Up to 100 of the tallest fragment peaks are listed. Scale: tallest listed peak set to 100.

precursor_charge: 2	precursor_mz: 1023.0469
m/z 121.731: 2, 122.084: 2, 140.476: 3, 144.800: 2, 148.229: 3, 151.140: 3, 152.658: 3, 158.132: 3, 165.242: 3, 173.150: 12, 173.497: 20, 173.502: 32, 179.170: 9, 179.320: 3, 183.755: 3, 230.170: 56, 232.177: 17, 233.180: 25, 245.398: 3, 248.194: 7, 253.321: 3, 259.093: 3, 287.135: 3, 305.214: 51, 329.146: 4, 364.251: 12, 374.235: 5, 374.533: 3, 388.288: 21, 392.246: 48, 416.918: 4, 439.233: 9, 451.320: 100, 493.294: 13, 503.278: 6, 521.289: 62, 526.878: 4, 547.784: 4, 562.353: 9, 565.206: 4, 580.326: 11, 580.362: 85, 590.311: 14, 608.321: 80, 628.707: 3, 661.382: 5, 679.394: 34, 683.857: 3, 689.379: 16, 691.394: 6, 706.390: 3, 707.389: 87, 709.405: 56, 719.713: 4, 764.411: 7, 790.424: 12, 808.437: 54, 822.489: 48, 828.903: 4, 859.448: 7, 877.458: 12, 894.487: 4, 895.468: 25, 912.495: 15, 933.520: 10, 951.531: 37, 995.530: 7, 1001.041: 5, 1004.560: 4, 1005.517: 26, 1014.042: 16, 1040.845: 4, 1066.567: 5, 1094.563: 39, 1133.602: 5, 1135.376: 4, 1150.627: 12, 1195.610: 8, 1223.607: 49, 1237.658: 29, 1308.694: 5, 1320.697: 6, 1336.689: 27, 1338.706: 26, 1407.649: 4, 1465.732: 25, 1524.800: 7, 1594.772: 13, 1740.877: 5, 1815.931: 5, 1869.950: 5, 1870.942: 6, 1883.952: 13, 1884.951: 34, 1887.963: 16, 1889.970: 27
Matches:
  [+304.2071]-SESVTSQAELEEK[+304.2071]	firm
Monoisotopic mass: 2044.0821 Da
Precursor mass error: -1.4 ppm
Protein: NIPA magnesium transporter 1 (Nipa1, A0ABK0LT49)
Position in protein: 190-202
Protein's organism: Rattus norvegicus
Observed mass: 2044.079 Da
Residues the ladder does not order: Q7-A8
Peak labels: 451.320 = y1+, 580.362 = y2+, 709.405 = y3+, 822.489 = y4+, 951.531 = y5+, 1150.627 = y7+, 1237.658 = y8+, 1338.706 = y9+, 1524.800 = y11+, 392.246 = b1+, 521.289 = b2+, 608.321 = b3+, 707.389 = b4+, 808.437 = b5+, 895.468 = b6+, 1094.563 = b8+, 1223.607 = b9+, 1336.689 = b10+, 1465.732 = b11+, 1594.772 = b12+, 562.353 = y2-H2O+, 691.394 = y3-H2O+, 933.520 = y5-H2O+, 1004.560 = y6-H2O+, 1133.602 = y7-NH3+, 1320.697 = y9-H2O+, 503.278 = b2-H2O+, 590.311 = b3-H2O+, 689.379 = b4-H2O+, 790.424 = b5-H2O+, 877.458 = b6-H2O+, 1005.517 = b7-H2O+, 364.251 = a1+, 493.294 = a2+, 580.326 = a3+, 679.394 = a4+, 1066.567 = a8+, 1195.610 = a9+, 1308.694 = a10+, 1014.042 = prec-H2O++, 259.093 = EE internal, 287.135 = SQA internal, 329.146 = QAE internal, 305.214 = intact tag

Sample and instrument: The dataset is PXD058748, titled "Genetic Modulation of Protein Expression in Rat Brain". Sample source (organism): Rattus norvegicus. Sample details: material: whole brain. The peptides result from digestion with trypsin. Fragmentation: HCD; instrument: Orbitrap Fusion.